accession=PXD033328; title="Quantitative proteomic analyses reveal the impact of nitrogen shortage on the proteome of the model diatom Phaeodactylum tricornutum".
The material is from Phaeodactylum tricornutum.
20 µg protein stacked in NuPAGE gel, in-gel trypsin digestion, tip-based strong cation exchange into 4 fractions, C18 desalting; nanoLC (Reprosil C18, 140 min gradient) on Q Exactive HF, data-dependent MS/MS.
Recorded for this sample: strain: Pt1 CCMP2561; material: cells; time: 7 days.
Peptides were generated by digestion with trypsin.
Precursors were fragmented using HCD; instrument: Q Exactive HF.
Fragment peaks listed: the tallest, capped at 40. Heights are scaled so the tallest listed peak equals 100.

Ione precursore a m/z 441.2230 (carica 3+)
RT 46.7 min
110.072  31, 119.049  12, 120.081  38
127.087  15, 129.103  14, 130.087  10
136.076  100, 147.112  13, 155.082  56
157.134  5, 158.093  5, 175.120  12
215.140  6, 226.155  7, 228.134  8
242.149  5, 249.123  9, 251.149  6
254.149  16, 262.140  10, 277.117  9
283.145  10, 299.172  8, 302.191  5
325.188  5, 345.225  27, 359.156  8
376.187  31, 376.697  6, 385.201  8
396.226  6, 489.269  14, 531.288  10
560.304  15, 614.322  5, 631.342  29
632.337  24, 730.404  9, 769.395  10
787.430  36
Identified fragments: 175.12: y1 +R, 345.23: y3 +LG, 531.29: y5 +AD, 632.34: y6 +T, 769.40: y7 +H, 385.20: y7++, 158.09: y1-NH3, 614.32: y6-H2O, 283.15: a2, 249.12: int FE-CO, 251.15: int IH, 277.12: int FE, 110.07: imm(H), 120.08: imm(F), 136.08: imm(Y)
Peptide call: YFEIHTADLGR [0.99]
Modifications: none
Mass error: +0.7 ppm
Explained intensity: 47%
Cleavages seen: 5 of 10
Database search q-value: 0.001
Protein match: Annexin (PHATR_44109, B5Y5D4)
Organism: Phaeodactylum tricornutum
Observed mass: 1320.647 Da
Order not fixed by the main ion series: Y1-I4, A7-D8, L9-G10